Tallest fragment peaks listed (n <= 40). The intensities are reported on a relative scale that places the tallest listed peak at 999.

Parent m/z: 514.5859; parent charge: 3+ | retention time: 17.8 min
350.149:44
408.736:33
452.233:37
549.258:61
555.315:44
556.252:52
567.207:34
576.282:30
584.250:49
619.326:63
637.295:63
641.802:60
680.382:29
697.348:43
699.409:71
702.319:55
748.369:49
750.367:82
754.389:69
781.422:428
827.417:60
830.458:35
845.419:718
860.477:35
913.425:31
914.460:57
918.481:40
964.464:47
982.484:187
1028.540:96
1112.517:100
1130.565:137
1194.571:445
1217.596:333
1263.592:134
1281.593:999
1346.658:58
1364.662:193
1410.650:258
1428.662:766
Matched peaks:
internal PDH	350.149
y9++	549.258
y5	619.326
y6	748.369
y7-CH4SO	781.422
y7-H2O	827.417
y7	845.419
y8-CH4SO	918.481
y8-H2O	964.464
y8	982.484
y10-CH4SO	1130.565
y10	1194.571
y11-CH4SO	1217.596
y11-H2O	1263.592
y11	1281.593
y12-CH4SO	1364.662
y12-H2O	1410.650
y12	1428.662
Proposed sequence: IFSPDHPESPM(+15.99)LR (prob. 0.99)
Mods: oxidation on M11; Molecular formula: C68H104N18O21S; Precursor mass error: +0.9 ppm; Intensity explained: 81%; Bond coverage: 8 of 12; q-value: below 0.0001; Neutral mass: 1540.736 Da

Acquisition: The sample comes from Phytophthora nicotianae. Sample conditions: material: zoospore flagella membrane fraction; time: zoospore stage; medium: V8 liquid medium, then 2% water agar for 7 days, zoospores released in water; extract: membrane-enriched (Mem-PER), SDS-PAGE gel band in-gel tryptic digest. Peptides were produced with trypsin as the protease. The data come from timsTOF Pro.